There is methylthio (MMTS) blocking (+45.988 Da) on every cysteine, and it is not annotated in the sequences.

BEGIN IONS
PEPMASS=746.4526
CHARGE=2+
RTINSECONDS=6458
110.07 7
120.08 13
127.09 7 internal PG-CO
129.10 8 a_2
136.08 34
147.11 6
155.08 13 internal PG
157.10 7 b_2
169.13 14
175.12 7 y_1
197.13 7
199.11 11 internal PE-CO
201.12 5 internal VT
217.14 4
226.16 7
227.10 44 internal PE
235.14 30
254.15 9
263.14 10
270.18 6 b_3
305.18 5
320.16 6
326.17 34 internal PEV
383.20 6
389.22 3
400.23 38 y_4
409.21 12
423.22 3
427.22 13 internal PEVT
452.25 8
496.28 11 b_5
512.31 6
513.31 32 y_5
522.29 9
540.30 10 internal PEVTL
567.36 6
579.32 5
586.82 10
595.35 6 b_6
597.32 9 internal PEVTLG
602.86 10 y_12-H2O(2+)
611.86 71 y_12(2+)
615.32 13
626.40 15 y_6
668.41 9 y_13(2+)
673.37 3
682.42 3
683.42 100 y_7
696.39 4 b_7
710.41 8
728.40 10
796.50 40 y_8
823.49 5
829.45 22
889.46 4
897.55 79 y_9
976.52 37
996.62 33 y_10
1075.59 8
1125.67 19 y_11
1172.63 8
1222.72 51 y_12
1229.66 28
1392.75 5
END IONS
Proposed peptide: VGLPEVTLGILPGAR [99%]
Modifications: none | Molecular formula: C68H118N18O19 | Calculated monoisotopic mass: 1490.8821 Da | Backbone bonds with an ion: 11 of 14 | Observed mass: 1490.891 Da

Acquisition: The biological source of the sample is Rattus norvegicus. Digestion protease: trypsin. Which instrument and fragmentation? Orbitrap Exploris 480 and HCD.